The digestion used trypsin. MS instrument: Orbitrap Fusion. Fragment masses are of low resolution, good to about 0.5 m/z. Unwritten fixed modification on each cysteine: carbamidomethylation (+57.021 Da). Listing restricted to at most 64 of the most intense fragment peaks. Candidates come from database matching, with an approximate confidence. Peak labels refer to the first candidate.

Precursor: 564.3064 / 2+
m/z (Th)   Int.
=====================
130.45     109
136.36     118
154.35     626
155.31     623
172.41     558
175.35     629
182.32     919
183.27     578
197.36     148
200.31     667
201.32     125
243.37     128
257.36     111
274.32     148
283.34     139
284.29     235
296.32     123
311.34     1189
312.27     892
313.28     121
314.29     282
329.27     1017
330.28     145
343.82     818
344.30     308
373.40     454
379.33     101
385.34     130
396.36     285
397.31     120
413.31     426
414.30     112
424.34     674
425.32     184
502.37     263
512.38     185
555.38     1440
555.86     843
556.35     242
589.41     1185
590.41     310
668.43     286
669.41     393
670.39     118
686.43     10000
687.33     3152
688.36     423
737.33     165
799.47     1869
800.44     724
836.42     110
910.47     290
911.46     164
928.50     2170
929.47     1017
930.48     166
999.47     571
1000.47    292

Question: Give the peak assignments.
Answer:
175.35 → y1
373.40 → y3
502.37 → y4
589.41 → y5
686.43 → y6
343.82 → y6^2
799.47 → y7
928.50 → y8
999.47 → y9
200.31 → b2
329.27 → b3
668.43 → y6-18
669.41 → y6-17
910.47 → y8-18
182.32 → b2-18
311.34 → b3-18
424.34 → b4-18
555.38 → prec-18^2
590.41 → y5 M+1
670.39 → y6-17 M+1
687.33 → y6 M+1
800.44 → y7 M+1
929.47 → y8 M+1
1000.47 → y9 M+1

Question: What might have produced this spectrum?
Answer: QAELPSEVVR [confident, 99%]